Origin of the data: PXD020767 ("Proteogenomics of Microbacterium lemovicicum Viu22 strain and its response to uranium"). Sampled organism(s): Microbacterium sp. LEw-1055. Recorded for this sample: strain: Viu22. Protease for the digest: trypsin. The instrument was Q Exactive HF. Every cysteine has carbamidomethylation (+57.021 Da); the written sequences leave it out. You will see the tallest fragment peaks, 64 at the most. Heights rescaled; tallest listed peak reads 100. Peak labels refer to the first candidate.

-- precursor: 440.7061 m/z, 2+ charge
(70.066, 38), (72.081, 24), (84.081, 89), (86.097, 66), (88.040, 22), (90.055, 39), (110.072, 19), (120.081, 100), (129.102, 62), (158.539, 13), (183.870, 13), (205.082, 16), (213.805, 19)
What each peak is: 90.055 (y1 +A) | 205.082 (y2 +D) | 72.081 (immonium V) | 84.081 (immonium K-NH3) | 88.040 (immonium D) | 120.081 (immonium F)
Top candidate: KVADDFDA, 90%
Modifications: none
Calculated mass: 879.3974 Da
Precursor mass error: +0.3 ppm
Matched intensity: 56%
Cleavages seen: 2 of 7
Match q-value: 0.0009
Neutral mass: 879.398 Da